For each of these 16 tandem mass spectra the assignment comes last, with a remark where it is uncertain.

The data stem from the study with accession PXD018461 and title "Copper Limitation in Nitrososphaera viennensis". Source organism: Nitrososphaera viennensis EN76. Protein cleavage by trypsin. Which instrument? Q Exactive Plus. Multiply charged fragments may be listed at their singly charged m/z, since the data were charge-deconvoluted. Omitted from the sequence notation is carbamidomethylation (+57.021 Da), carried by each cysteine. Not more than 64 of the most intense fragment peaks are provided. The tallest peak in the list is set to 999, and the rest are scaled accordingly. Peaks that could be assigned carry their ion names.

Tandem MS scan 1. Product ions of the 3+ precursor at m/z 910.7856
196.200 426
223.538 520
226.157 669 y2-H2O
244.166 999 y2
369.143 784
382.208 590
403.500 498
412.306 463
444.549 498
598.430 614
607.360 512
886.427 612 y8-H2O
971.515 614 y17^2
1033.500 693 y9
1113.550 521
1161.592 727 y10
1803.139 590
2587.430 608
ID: (-17.03)-QANIGNAHAITVCVHKEFGVQDNPK
Match confidence: 0.60
Other contenders: none close

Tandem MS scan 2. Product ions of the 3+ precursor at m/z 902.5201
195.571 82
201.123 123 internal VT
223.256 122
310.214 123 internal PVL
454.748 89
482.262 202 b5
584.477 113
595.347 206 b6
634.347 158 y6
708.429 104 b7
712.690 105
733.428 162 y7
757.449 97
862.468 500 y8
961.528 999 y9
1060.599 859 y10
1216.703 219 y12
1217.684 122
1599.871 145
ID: IGDPVLITGKLPDVAGVVVEVTALSSR
Match confidence: 0.90
Other contenders: none close
Protein match: Putative mechanosensitive ion channel MscS (mscS, A0A060HKT3)

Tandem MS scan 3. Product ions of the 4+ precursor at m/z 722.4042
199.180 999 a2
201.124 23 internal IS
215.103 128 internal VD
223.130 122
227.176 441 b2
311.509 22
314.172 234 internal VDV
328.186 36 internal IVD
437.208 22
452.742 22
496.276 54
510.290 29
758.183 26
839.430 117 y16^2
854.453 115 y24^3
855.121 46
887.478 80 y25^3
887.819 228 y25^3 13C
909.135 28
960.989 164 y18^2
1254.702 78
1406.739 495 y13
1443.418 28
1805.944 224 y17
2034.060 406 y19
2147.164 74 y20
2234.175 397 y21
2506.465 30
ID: IIVDVISILDKGVDTRGEAVGVYGIER
Match confidence: 0.90
Other contenders: none close
Protein match: Uncharacterized protein (NVIE_004270, A0A060HN22)

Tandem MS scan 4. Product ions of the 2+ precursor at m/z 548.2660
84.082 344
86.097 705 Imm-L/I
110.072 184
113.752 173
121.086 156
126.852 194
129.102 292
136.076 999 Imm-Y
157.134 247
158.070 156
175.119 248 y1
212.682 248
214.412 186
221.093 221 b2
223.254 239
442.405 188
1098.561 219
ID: YGAEGIGLCR
Match confidence: 0.60
Other contenders: none close

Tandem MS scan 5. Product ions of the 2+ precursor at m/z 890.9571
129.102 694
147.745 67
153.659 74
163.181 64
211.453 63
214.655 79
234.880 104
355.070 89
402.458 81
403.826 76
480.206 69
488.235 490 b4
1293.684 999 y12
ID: TEKEPLYTTQSAGISR
Match confidence: 0.60
Other contenders: none close

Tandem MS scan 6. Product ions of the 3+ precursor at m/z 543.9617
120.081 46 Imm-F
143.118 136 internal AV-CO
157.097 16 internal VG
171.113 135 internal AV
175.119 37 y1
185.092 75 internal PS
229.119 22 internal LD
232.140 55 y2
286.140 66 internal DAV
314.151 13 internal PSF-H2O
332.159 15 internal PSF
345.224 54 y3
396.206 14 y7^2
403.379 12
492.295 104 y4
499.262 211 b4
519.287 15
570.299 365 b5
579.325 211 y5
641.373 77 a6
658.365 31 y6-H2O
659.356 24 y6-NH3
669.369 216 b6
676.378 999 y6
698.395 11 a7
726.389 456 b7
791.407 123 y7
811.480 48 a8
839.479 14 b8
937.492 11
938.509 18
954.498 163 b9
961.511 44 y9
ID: RNLDAVGLDPSFLGR
Match confidence: 0.99
Other contenders: none close
Protein match: Putative FeS assembly ATPase SufC (sufC, A0A060HL39)

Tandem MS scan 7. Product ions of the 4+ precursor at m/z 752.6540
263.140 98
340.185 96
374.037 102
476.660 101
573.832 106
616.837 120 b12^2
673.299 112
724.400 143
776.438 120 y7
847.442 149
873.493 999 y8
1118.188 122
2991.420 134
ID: ALAEKSPLHDAVLGMVVEHHPPPHVAQK
Match confidence: 0.60
Other contenders: none close

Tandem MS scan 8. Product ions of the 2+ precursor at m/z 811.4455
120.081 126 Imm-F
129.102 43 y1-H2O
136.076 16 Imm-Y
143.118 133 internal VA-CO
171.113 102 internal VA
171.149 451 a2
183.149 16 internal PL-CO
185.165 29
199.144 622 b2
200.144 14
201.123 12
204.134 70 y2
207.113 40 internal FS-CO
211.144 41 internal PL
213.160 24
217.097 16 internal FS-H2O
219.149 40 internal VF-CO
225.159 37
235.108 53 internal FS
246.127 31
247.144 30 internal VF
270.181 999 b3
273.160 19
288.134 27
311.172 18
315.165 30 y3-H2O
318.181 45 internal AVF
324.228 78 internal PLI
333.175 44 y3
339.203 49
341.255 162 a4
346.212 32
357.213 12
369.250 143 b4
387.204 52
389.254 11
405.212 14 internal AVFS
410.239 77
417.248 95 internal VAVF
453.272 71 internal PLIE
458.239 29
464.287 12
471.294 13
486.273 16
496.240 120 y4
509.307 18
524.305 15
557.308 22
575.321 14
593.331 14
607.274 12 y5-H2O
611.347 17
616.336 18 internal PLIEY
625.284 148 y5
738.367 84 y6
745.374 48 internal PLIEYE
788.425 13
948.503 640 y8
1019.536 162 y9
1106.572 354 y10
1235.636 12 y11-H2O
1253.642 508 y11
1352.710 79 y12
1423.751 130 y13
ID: VVAVFSAPLIEYEGK
Match confidence: 0.99
Other contenders: none close
Protein match: Putative aspartokinase (NVIE_021110, A0A060HLL3)

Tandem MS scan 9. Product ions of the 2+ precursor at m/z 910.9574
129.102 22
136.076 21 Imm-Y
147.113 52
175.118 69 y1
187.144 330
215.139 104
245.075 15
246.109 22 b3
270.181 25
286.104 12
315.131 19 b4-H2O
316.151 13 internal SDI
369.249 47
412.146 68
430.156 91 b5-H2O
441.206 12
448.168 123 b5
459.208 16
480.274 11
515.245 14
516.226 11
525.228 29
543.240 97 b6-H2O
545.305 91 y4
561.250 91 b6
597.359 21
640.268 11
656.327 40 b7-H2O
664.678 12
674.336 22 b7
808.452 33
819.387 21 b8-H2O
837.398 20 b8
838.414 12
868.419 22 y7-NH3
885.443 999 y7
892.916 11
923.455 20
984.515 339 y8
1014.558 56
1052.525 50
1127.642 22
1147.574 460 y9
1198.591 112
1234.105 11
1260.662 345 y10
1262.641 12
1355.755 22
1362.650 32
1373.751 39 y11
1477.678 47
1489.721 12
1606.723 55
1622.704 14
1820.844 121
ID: SGTSDILYVPQDQIER
Match confidence: 0.99
Other contenders: none close
Protein match: Putative Holliday junction resolvase (hjc, A0A060HFT3)

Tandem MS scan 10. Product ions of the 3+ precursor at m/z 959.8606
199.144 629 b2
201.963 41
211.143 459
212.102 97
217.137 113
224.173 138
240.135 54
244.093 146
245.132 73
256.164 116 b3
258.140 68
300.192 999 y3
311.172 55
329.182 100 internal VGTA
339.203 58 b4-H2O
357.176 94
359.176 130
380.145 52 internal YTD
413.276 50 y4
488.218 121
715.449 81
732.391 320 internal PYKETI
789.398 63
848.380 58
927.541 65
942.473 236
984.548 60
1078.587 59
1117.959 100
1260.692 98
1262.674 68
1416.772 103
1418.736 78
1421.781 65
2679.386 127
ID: VVGTATYTDGVVTLKIPMPYKETIPIA
Match confidence: 0.60
Other contenders: none close

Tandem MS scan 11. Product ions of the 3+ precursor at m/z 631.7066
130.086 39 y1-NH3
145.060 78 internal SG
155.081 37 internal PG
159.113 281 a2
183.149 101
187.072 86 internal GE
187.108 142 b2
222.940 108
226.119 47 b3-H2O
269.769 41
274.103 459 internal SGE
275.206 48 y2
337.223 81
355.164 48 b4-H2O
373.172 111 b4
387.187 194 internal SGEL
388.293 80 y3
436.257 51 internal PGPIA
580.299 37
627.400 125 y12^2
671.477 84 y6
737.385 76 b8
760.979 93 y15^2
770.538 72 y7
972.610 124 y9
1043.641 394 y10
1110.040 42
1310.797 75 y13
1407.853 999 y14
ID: VSGELPGPIASDVIAVLKK
Match confidence: 0.99
Other contenders: none close
Protein match: Acetylornithine aminotransferase (argD2, A0A060HFM6)

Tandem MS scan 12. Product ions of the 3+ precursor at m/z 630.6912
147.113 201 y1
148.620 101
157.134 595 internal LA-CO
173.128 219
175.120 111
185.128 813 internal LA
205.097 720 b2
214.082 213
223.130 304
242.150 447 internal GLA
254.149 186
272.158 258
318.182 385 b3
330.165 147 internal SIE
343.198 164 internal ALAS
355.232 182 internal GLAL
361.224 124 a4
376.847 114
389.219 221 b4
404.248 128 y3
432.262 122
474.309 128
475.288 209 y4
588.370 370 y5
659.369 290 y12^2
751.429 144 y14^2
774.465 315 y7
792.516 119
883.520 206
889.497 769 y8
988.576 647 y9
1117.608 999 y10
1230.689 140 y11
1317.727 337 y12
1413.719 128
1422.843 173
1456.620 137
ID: FGLALASIEVDSVLAKEK
Match confidence: 0.99
Other contenders: none close
Protein match: ArsR family transcriptional regulator (NVIE_003080, A0A060HMS8)

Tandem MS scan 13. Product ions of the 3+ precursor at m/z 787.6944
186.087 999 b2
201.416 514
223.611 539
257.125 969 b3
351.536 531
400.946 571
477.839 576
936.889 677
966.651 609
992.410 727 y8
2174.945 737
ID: ANAAANKEAEEAAKEEEEAEEK
Match confidence: 0.60
Other contenders: none close

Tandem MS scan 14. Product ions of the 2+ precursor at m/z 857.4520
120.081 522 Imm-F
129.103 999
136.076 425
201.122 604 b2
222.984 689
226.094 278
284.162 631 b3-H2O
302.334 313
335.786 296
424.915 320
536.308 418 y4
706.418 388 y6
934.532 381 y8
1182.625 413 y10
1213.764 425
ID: LSTTEFTDLVAKELF
Match confidence: 0.90
Other contenders: none close
Protein match: 3-isopropylmalate dehydrogenase (leuB, A0A060HEI4)

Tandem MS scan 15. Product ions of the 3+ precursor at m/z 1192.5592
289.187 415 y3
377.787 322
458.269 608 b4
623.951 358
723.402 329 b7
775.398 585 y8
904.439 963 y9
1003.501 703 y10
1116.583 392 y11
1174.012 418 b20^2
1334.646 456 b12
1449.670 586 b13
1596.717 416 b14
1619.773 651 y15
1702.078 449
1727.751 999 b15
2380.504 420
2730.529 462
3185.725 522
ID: LRTSPPAFSDFDDFMKTDCDIIVEAASQEAAK
Match confidence: 0.90
Other contenders: none close
Protein match: L-aspartate dehydrogenase (nadX, A0A060HLV1)

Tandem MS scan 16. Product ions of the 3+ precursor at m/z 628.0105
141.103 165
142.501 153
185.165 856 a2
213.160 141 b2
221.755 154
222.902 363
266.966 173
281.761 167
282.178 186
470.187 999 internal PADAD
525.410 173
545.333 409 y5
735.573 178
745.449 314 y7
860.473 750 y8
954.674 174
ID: VLPADADINIDSIVEGLK
Match confidence: 0.60
Other contenders: none close